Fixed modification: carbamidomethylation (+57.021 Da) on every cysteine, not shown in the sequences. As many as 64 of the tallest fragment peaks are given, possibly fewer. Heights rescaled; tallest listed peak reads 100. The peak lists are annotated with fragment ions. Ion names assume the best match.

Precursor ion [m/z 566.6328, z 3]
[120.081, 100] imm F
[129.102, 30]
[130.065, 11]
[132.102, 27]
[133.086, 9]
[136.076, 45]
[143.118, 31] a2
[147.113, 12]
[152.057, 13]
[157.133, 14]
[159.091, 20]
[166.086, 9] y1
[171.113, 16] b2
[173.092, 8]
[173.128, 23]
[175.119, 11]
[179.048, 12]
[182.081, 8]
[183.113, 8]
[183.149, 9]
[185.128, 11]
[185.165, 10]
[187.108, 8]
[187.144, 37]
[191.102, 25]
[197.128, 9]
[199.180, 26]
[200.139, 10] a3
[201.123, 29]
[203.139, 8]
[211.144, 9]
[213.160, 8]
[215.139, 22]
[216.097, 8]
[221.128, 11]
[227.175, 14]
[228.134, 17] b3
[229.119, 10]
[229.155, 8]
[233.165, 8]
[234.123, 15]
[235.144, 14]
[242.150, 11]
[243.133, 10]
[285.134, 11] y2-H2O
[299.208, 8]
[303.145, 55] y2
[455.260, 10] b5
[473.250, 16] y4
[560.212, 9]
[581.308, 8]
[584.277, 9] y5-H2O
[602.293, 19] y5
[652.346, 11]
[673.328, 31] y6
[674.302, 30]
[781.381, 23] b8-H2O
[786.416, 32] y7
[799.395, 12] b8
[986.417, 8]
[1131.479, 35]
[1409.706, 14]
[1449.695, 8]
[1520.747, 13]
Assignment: IGGVQQDTILAEGLHF
Certainty: high
Calculated monoisotopic mass: 1696.8784 Da
Mass error: -1.1 ppm
Explained intensity: 36%
Protein: Prohibitin-2 (Phb2, O35129)
Position in protein: 55-70
Protein's organism: Mus musculus
Order not fixed by the main ion series: I1-G2, V4-Q5, Q6-T8, G13-L14

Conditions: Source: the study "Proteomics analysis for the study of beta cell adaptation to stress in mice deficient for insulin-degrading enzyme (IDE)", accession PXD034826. This one is from Mus musculus. Conditions of this sample: strain: NOD; material: pancreatic islets. Digestion was done with trypsin. The mass spectrometer used for acquisition was timsTOF. Peaks come from MaxQuant's processed lists, in which most multiply charged fragments are given as 1+.